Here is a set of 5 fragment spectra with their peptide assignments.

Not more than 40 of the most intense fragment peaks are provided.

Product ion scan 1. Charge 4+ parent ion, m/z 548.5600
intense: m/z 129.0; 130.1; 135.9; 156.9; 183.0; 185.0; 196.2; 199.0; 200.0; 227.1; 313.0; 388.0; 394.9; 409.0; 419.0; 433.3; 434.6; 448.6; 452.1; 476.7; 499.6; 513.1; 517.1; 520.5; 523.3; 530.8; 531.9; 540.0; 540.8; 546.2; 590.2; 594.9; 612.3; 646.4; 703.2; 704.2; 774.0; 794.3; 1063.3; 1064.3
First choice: TKFVGGIAQIIAAQEEM[+15.9949]LKK, 0.90
Precursor mass error: +1.2 ppm; Share of listed intensity explained: 16%; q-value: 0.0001; Organism: Homo sapiens
Labelled peaks:
388.0: y3
1063.3: y9
590.2: b6
703.2: b7
129.0: y1-H2O
517.1: y4-H2O

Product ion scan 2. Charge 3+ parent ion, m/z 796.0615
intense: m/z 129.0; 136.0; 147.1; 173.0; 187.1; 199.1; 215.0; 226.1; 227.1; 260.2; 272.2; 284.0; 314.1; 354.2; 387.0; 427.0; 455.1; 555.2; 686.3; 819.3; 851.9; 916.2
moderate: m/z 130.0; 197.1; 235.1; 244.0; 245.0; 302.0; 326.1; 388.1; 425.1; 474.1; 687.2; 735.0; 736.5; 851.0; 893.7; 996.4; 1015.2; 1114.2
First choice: GDVDVSLPEVEGEM[+15.9949]KVPDVDIK, 0.90
Precursor mass error: +0.2 ppm; Share of listed intensity explained: 31%; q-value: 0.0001; Organism: Homo sapiens
Labelled peaks:
147.1: y1
260.2: y2
474.1: y4
173.0: b2
272.2: b3
387.0: b4
129.0: y1-H2O
555.2: b6-H2O
686.3: y6 or b7
851.0: y15(2+) or b16(2+)

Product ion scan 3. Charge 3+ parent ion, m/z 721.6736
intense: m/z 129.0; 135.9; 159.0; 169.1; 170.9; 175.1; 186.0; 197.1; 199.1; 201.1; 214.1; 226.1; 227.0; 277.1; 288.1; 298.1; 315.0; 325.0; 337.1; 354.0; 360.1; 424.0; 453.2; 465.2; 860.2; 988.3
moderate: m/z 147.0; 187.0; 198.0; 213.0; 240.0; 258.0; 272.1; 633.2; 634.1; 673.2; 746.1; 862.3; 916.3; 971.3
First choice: M[+15.9949]EM[+15.9949]PSTPQQLQNLTEDIR, 0.90
Precursor mass error: +0.3 ppm; Share of listed intensity explained: 28%; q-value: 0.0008; Organism: Homo sapiens
Labelled peaks:
175.1: y1
288.1: y2
633.2: y5
746.1: y6
860.2: y7
988.3: y8
277.1: b2
424.0: b3
971.3: y8-NH3
916.3: b8-H2O

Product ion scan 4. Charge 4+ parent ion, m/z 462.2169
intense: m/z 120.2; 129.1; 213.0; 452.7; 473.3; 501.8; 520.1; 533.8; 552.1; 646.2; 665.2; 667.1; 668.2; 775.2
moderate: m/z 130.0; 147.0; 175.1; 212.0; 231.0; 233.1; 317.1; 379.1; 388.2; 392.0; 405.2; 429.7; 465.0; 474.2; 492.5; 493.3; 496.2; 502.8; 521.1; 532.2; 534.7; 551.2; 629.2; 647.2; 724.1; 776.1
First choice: KFEDFLGSM[+15.9949]ENNRDK, 0.99
Precursor mass error: +1.2 ppm; Share of listed intensity explained: 36%; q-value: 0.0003; Organism: Homo sapiens
Labelled peaks:
147.0: y1
532.2: y4
646.2: y5
775.2: y6
533.8: y9(2+)
405.2: b3
520.1: b4
667.1: b5
629.2: y5-NH3
496.2: y8-H2O(2+)
521.1: b4 M+1
668.2: b5 M+1
776.1: y6 M+1

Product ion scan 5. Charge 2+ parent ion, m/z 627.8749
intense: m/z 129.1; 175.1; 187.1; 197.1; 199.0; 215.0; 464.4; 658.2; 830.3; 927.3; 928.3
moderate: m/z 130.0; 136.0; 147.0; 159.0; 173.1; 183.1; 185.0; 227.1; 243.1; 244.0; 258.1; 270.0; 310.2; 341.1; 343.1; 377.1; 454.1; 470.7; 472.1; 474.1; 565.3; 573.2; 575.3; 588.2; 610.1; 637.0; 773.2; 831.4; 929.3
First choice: LTLPGDKNRLK, 0.85 / none of these, 0.15
Precursor mass error: -8.2 ppm; Share of listed intensity explained: 47%
Labelled peaks:
147.0: y1
658.2: y5
773.2: y6
830.3: y7
927.3: y8
464.4: y8(2+)
215.0: b2
129.1: y1-H2O
243.1: y2-NH3
310.2: b3-H2O
187.1: a2
454.1: a5
831.4: y7 M+1
928.3: y8 M+1

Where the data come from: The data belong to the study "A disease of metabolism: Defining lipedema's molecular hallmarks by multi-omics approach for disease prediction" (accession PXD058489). The sample comes from Homo sapiens. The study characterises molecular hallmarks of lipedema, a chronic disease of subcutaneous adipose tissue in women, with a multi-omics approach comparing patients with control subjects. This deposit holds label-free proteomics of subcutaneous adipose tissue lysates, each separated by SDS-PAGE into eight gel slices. The enzyme used for digestion was trypsin. Spectra were acquired on Orbitrap Fusion Lumos. MS2 resolution: low (0.5 m/z tolerance).